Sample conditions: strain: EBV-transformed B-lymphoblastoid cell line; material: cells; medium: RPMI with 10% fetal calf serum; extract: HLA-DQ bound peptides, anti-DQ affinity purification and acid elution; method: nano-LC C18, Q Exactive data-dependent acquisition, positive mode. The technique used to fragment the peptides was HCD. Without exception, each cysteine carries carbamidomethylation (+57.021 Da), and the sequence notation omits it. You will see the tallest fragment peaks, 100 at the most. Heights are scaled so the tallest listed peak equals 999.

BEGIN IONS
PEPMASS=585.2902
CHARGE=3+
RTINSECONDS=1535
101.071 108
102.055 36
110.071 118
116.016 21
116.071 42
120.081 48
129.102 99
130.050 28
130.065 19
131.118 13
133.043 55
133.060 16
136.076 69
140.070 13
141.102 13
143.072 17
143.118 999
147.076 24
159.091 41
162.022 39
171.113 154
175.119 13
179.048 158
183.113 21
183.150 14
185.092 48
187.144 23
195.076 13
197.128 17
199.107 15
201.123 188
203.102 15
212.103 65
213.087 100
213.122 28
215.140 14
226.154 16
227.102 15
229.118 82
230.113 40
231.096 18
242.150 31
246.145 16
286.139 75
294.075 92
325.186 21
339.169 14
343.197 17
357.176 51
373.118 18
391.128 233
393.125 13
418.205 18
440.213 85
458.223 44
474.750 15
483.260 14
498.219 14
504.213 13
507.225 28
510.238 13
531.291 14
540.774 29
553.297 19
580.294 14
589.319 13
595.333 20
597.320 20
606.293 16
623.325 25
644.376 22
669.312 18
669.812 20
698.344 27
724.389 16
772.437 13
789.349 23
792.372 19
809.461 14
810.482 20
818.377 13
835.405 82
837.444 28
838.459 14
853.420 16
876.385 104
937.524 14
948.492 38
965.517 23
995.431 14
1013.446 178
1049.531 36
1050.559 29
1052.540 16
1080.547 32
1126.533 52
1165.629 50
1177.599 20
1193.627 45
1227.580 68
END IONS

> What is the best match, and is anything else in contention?
GIDLQTIHSRELPDC (very high)

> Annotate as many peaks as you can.
y1 179.048 | y2 294.075 | y3 391.128 | y4 504.213 | y6 789.349 | y7 876.385 | y8 1013.446 | y8 2+ 507.225 | y9 1126.533 | y10 1227.580 | y13 2+ 792.372 | b2 171.113 | b3 286.139 | b9 965.517 | b9 2+ 483.260 | y3-H2O 373.118 | y8-H2O 995.431 | y8-H2O 2+ 498.219 | y11-H2O 2+ 669.312 | y11-NH3 2+ 669.812 | b7-NH3 724.389 | b9-NH3 2+ 474.750 | a2 143.118 | internal PD-CO 185.092 | internal TI-CO 187.144 | internal TI-H2O 197.128 | internal ID-CO 201.123 | internal QT-H2O 212.103 | internal PD 213.087 | internal TI 215.140 | internal ID 229.118 | internal QT 230.113 | internal LQ 242.150 | internal LQT-H2O 325.186 | internal LQT 343.197 | internal DLQ 357.176 | internal DLQT 458.223 | internal HSRE 510.238 | imm Q 101.071 | imm E 102.055 | imm H 110.071 | imm C(cam) 133.043

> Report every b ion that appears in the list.
b2, b3 and b9.

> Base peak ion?
m/z 143.118 is identified as a2, representing the first 2 residues (GI), charge 1+, minus CO.